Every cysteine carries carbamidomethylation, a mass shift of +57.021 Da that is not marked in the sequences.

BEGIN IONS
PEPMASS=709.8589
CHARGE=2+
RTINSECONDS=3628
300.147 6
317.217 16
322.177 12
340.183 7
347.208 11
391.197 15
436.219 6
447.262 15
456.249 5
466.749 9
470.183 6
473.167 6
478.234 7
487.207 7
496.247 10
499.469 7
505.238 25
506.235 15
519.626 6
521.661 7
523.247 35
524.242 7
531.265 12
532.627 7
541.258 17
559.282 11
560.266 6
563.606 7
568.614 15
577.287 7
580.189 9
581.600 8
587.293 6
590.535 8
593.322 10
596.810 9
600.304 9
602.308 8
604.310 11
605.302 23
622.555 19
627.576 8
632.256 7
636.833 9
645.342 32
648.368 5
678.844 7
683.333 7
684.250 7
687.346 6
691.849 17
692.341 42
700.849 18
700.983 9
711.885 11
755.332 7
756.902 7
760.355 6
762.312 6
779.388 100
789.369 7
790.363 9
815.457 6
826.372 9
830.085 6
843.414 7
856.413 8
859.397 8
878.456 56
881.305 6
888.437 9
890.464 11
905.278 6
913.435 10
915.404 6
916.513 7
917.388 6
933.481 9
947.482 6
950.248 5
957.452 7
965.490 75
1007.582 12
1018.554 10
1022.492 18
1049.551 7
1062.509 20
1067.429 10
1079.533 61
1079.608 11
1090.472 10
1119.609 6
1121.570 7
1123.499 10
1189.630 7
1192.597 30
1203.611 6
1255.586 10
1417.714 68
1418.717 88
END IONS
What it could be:
1) EPINSVADFEGLK: 99%
Mods: none
Formula: C63H99N15O22
Theoretical neutral mass: 1417.7089 Da
Mass error: -4.0 ppm
Matched intensity: 38%
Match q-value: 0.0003
Order taken from the database: A7-D8, F9-E10, G11-K13
Ions assigned:
317.217,y3+
322.177,b3-H2O+
340.183,b3+
436.219,b4-H2O+
523.247,b5-H2O+
531.265,y10-H2O++
541.258,b5+
593.322,y5+
596.810,y11++
636.833,y12-NH3++
645.342,y12++
700.849,p-H2O++
779.388,y7+
878.456,y8+
947.482,y9-H2O+
965.490,y9+
1062.509,y10-NH3+
1079.533,y10+
1192.597,y11+
1255.586,b12-NH3+

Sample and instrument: Enzymatic digestion was performed using trypsin. Acquisition was done on timsTOF Pro.